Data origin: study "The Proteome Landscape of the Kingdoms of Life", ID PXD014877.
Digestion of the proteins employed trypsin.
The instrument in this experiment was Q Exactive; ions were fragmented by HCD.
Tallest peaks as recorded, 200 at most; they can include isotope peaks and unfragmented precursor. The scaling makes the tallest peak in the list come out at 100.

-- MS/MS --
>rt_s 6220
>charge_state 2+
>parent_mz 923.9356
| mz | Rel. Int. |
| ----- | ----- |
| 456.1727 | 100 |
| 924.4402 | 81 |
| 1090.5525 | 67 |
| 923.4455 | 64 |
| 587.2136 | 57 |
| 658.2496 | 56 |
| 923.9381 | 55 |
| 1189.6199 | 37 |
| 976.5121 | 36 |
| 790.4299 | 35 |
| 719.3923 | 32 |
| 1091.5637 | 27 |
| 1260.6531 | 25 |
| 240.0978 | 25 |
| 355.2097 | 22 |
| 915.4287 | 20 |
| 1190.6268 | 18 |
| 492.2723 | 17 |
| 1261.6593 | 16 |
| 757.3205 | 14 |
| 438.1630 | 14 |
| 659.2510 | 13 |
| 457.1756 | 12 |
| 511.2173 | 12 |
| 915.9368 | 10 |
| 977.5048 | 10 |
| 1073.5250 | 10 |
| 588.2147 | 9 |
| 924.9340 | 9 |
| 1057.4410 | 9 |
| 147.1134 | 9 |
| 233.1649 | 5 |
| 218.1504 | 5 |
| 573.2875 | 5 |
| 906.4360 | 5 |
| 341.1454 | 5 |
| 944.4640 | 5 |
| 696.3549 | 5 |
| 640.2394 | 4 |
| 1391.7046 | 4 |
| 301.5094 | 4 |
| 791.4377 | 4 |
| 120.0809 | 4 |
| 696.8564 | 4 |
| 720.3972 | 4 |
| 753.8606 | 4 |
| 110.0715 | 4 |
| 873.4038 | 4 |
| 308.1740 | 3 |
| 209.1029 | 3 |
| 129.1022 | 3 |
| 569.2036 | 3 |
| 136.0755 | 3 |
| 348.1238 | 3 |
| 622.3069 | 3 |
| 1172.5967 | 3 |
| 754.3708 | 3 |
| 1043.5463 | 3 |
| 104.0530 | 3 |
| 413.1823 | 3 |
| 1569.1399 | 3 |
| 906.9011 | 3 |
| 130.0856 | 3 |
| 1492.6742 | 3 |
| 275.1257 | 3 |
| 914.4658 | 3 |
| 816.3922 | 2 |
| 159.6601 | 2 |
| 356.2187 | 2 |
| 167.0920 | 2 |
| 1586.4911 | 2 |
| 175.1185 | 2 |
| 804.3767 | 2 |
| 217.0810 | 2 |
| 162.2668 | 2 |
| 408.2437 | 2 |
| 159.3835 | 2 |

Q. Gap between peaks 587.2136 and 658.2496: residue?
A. The residue matching the gap of 71.0360 is alanine (A), residue mass 71.0371.

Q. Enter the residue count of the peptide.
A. Its length is 17 residues.

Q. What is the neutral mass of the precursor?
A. 1845.857 Da; that is (m/z − 1.00728) times 2.

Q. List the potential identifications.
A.
  [Gln->pyro-Glu]-QQTDMAVNWAGGLHHAK [high, 99%]

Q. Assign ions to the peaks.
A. 147.11 (y1), 218.15 (y2), 355.21 (y3), 492.27 (y4), 719.39 (y7), 790.43 (y8), 976.51 (y9), 1090.55 (y10), 1189.62 (y11), 1260.65 (y12), 1391.70 (y13), 696.35 (y13++), 753.86 (y14++), 240.10 (b2), 341.15 (b3), 456.17 (b4), 587.21 (b5), 658.25 (b6), 757.32 (b7), 1057.44 (b9), 1492.67 (b14), 129.10 (y1-H2O), 130.09 (y1-NH3), 1073.53 (y10-NH3), 1172.60 (y11-NH3), 438.16 (b4-H2O), 569.20 (b5-H2O), 640.24 (b6-H2O), 915.43 (p-NH3++), 923.94 (p++), 209.10 (int(HA)), 217.08 (int(TD)), 275.13 (int(HH)), 308.17 (int(GLH)), 348.12 (int(TDM)), 104.05 (immonium M), 110.07 (immonium H), 457.18 (b4 13C), 588.21 (b5 13C), 659.25 (b6 13C), 696.86 (y13++ 13C), 720.40 (y7 13C), 791.44 (y8 13C), 915.94 (p-NH3++ 13C), 924.44 (p++ 13C), 924.93 (p++ 13C2), 1091.56 (y10 13C), 1190.63 (y11 13C), 1261.66 (y12 13C)

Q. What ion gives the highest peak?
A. m/z 456.1727 is b4: the first 4 residues (QQTD), charge 1+.